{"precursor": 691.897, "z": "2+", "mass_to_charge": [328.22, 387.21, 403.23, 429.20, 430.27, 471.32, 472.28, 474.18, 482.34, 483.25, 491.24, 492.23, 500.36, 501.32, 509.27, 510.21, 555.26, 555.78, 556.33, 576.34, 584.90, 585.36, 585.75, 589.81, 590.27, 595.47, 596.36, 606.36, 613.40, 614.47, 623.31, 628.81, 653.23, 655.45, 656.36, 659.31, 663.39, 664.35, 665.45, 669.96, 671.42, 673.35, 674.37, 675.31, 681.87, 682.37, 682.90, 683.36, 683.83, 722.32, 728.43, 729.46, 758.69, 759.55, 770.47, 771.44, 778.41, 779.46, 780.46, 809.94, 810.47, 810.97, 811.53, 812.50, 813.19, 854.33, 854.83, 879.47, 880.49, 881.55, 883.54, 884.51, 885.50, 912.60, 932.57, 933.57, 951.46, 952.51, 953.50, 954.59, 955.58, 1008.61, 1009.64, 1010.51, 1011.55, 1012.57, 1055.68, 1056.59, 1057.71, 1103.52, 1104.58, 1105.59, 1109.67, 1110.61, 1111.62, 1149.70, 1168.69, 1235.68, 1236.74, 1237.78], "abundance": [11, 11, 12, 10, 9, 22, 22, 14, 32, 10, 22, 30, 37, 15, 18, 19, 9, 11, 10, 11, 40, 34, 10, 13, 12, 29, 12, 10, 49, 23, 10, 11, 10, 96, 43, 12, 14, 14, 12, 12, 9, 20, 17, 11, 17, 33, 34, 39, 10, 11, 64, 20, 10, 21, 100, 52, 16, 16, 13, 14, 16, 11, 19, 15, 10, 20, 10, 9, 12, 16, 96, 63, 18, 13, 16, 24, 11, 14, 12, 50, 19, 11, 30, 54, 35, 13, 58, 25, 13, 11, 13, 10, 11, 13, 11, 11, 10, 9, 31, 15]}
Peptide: TLITAIDPSPQVK
Certainty: very high
Modified residues: none
Monoisotopic mass: 1381.7817 Da
Intensity explained: 50%
Source protein: Band 7 protein (Blon_0762, B7GPY6)
Protein positions: 167-179
Order not fixed by the main ion series: T1-L2, P8-S9, Q11-V12
Labelled peaks: y4 471.32, y6 655.45, y7 770.47, y8 883.54, y9 954.59, y10 1055.68, y11 1168.69, y11++ 584.90, b5 500.36, b6 613.40, b7 728.43, b9 912.60, b10 1009.64, b12 1236.74, b5-H2O 482.34, b6-H2O 595.47, b3 or y6++ 328.22, prec-H2O++ 682.90, b5-H2O 13C 483.25, b5 13C 501.32, b6-H2O 13C 596.36, b6 13C 614.47, y6 13C 656.36, b7 13C 729.46, y7 13C 771.44, y8 13C 884.51, y9 13C 955.58, y10 13C 1056.59, b12 13C 1237.78

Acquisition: Species listed for the study: Bifidobacterium longum subsp. infantis and Bifidobacterium longum subsp. infantis ATCC 15697 = JCM 1222 = DSM 20088. Conditions of this sample: strain: ATCC 15697 (UMA 272); material: cells; medium: modified MRS with L-cysteine 0.03% and N-acetylglucosamine 2%; treatment: 15N-labeled N-acetylglucosamine; time: mid-exponential phase. Protein digestion was performed with trypsin. Instrument for these spectra: Orbitrap Fusion. Low-resolution MS/MS; allow 0.5 m/z on fragment masses.